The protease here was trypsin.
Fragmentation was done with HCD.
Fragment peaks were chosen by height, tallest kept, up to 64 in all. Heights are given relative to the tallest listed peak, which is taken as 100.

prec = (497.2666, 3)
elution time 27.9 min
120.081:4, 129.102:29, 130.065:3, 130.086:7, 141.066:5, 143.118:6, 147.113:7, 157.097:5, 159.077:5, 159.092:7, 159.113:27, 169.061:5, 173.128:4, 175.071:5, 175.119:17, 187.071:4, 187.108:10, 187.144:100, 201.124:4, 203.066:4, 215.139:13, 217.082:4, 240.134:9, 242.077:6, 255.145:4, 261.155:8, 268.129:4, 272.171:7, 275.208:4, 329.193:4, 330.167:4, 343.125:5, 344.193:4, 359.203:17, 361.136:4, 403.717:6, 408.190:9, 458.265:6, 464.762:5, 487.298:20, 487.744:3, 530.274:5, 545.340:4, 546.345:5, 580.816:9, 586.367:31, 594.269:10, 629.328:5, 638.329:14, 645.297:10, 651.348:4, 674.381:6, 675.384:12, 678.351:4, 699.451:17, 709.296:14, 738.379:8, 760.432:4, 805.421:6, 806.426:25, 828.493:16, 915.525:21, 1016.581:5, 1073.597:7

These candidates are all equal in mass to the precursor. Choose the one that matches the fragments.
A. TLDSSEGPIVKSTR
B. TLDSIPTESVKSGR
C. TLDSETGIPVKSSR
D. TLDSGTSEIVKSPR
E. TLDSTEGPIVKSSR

Answer: D
Matched b and y ions by option: 6 for A, 8 for B, 6 for C, 15 for D and 6 for E.

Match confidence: 99%
Assigned peaks:
141.066,int GT-H2O
159.077,int GT
175.071,int DS-CO
175.119,y1
187.144,a2
203.066,int DS
215.139,b2
217.082,int SE
255.145,y2-NH3
272.171,y2
330.167,b3
359.203,y3
361.136,int DSGT
458.265,y8^2
487.298,y4
580.816,y11^2
586.367,y5
629.328,y12-H2O^2
638.329,y12^2
699.451,y6
828.493,y7
915.525,y8
1016.581,y9
1073.597,y10